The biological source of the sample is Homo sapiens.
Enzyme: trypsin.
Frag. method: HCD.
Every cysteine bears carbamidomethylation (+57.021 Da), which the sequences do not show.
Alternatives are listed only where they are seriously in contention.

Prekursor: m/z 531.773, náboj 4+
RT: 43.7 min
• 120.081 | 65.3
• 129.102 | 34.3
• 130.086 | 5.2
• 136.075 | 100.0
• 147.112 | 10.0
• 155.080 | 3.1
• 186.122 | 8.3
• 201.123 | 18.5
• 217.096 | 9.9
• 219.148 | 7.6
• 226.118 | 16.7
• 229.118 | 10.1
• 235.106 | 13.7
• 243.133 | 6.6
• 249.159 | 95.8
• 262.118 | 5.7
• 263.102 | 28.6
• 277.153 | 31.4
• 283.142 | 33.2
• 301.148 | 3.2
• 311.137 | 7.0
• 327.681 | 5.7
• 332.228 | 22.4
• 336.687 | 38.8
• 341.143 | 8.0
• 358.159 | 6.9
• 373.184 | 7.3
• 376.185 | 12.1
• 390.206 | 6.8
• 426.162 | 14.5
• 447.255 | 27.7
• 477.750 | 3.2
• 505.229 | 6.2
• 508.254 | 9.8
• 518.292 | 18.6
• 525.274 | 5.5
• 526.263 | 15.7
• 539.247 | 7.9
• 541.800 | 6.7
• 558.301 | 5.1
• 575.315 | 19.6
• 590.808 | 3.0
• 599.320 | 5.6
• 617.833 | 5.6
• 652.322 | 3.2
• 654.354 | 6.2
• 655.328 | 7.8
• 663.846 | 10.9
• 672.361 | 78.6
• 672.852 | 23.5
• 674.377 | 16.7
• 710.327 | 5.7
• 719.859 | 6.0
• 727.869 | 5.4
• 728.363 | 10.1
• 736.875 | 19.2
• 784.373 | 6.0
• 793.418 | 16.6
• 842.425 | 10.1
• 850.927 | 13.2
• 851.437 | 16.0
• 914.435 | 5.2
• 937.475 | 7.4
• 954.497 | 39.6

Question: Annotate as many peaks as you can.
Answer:
- 147.112: y1
- 332.228: y3
- 447.255: y4
- 518.292: y5
- 575.315: y6
- 672.361: y7
- 336.687: y7(2+)
- 954.497: y10
- 477.750: y10(2+)
- 541.800: y11(2+)
- 736.875: y14(2+)
- 793.418: y15(2+)
- 850.927: y16(2+)
- 277.153: b2
- 539.247: b4
- 129.102: y1-18
- 130.086: y1-17
- 654.354: y7-18
- 327.681: y7-18(2+)
- 937.475: y10-17
- 663.846: y13-17(2+)
- 727.869: y14-18(2+)
- 728.363: y14-17(2+)
- 842.425: y16-17(2+)
- 249.159: a2
- 155.080: int. PG
- 186.122: int. GK
- 201.123: int. DL-28
- 226.118: int. PGA
- 229.118: int. DL
- 235.106: int. FD-28
- 243.133: int. LE
- 262.118: int. FN
- 263.102: int. FD
- 283.142: int. YF-28
- 301.148: int. DGK
- 311.137: int. YF
- 341.143: int. PGAD
- 358.159: int. DLE
- 376.185: int. FDL
- 426.162: int. YFD
- 505.229: int. FDLE
- 508.254: int. PANPGA
- 526.263: int. PGADGK
- 120.081: imm. F
- 136.075: imm. Y

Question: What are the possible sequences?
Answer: LYFDLEFNKPANPGADGKK
How sure: 99%
Other contenders: none in contention

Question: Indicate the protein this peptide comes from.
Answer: DNA-directed primase/polymerase protein (PRIMPOL, Q96LW4), residues 111 to 129.